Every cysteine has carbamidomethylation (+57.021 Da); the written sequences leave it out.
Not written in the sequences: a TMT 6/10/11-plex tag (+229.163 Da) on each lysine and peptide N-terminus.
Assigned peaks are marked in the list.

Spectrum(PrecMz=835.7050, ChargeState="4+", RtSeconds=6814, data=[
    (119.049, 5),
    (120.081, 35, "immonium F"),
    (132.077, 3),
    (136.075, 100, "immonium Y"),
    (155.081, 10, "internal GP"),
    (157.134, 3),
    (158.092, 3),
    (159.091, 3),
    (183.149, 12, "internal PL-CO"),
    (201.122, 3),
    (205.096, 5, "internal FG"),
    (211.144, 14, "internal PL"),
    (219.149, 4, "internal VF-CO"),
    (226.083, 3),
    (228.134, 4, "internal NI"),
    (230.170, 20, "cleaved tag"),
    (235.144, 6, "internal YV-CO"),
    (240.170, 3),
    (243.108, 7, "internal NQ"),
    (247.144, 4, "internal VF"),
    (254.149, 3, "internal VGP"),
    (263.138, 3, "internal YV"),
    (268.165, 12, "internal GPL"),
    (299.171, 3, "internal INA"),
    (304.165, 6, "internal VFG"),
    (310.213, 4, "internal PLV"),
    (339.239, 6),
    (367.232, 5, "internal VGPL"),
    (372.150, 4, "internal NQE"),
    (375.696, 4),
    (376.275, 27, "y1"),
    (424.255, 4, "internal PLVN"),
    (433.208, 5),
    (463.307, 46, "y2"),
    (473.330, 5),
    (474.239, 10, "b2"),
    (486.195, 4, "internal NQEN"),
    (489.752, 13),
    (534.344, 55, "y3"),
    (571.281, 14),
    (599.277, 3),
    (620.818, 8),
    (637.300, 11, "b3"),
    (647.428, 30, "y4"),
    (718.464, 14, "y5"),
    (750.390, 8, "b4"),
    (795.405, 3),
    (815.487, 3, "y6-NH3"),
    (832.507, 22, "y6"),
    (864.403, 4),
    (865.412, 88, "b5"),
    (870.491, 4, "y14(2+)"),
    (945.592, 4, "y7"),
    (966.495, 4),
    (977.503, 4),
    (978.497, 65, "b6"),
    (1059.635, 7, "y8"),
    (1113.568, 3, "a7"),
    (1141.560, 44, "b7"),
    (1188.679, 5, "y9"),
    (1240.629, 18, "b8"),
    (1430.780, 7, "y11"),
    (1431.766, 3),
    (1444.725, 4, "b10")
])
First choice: EDYLDIYVFGVGPLVNQENINALASK (0.99)
Modifications: only the fixed ones
Elemental formula: C147[13C]8H241N33[15N]2O46
Explained intensity: 88%
Protein match: Complement factor B (CFB, P81187)
Position in protein: 420-445
Observed mass: 3338.791 Da

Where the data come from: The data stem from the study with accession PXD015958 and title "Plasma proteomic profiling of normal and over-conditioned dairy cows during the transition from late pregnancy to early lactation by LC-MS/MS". The material is from Bos taurus. The sample: strain: Holstein; material: blood plasma. For digestion, trypsin was used. Mass spectrometer used: Q Exactive Plus.